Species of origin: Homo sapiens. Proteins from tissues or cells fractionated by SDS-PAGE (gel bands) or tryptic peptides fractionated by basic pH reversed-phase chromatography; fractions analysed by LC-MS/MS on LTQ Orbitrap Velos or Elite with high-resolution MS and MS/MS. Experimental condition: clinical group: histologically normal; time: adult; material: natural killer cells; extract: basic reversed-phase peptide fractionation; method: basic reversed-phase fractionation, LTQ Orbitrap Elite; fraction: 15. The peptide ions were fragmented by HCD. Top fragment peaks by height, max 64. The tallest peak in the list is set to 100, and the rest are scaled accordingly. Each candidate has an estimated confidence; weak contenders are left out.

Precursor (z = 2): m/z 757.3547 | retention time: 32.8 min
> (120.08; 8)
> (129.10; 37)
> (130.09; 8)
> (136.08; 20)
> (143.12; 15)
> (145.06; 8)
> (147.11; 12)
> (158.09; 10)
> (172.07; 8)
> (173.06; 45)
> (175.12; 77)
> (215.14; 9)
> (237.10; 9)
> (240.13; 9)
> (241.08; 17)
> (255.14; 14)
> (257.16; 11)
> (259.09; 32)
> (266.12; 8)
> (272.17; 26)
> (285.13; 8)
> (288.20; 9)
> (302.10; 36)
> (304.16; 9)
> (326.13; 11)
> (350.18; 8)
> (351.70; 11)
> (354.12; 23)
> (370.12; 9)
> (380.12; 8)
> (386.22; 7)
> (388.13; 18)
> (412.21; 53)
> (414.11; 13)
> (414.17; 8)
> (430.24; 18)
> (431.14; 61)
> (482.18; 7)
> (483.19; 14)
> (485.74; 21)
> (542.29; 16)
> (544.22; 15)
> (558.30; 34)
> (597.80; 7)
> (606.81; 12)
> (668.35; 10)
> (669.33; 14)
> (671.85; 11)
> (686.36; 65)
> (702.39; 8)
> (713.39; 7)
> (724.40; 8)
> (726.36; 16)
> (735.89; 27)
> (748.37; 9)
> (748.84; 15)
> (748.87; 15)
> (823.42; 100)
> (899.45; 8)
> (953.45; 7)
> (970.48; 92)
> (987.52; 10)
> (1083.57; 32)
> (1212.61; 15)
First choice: [Carbamyl]-EEELFHQQGTPR (99%)
Calculated monoisotopic mass: 1512.6957 Da; Matched intensity: 68%; Bonds covered: 10 of 11; Source protein: Lamin-B1 (LMNB1, P20700); Species: Homo sapiens; Measured neutral mass: 1512.695 Da; Stretches of unproven order: G9-T10
Interpreted peaks: 120.08: imm(F), 145.06: a1, 158.09: y1-NH3, 173.06: b1, 175.12: y1, 241.08: int. EE-H2O, 255.14: y2-NH3, 259.09: int. EE, 266.12: int. HQ, 272.17: y2, 285.13: int. FH, 302.10: b2, 412.21: y7++, 430.24: y4, 431.14: b3, 485.74: y8++, 542.29: y9++, 544.22: b4, 558.30: y5, 597.80: y10-H2O++, 606.81: y10++, 668.35: y6-H2O, 669.33: y6-NH3, 686.36: y6, 748.84: parent-NH3++, 823.42: y7, 953.45: y8-NH3, 970.48: y8, 1083.57: y9, 1212.61: y10